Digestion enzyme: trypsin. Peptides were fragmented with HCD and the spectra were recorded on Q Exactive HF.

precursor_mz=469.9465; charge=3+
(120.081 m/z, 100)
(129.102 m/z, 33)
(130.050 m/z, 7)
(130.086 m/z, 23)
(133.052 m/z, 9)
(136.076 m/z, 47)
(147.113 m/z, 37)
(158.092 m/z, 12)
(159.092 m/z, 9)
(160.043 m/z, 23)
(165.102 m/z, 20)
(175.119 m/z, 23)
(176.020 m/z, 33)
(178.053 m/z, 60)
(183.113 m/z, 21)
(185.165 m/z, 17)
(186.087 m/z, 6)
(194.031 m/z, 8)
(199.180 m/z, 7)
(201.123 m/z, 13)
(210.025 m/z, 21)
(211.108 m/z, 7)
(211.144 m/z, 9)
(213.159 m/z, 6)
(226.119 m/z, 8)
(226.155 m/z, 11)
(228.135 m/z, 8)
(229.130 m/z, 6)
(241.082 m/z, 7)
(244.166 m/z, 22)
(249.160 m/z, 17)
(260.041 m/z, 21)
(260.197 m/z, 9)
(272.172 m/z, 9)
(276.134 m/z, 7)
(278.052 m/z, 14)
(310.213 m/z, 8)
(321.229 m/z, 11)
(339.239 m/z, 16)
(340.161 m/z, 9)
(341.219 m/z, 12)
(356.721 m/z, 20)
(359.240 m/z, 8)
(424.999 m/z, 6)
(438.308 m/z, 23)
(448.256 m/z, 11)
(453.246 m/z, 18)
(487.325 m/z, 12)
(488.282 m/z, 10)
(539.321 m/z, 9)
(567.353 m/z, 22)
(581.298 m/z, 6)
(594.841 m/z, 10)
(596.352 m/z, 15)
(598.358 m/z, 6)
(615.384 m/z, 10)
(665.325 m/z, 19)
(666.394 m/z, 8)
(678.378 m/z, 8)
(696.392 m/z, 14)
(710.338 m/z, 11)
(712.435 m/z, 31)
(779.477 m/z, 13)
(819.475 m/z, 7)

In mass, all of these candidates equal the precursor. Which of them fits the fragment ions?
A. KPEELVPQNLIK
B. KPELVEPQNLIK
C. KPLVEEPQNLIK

C, namely KPLVEEPQNLIK. Ion types: b and y; matched: 9 for A, 10 for B and 12 for C.

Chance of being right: 99%
Interpreted peaks:
m/z 147.11: y1
m/z 260.20: y2
m/z 487.33: y4
m/z 244.17: y4++
m/z 615.38: y5
m/z 712.44: y6
m/z 356.72: y6++
m/z 226.16: b2
m/z 339.24: b3
m/z 438.31: b4
m/z 567.35: b5
m/z 696.39: b6
m/z 129.10: y1-H2O
m/z 130.09: y1-NH3
m/z 598.36: y5-NH3
m/z 321.23: b3-H2O
m/z 211.14: b4-NH3++
m/z 678.38: b6-H2O
m/z 310.21: PLV internal
m/z 340.16: PQN internal
m/z 341.22: NLI internal
m/z 453.25: PQNL internal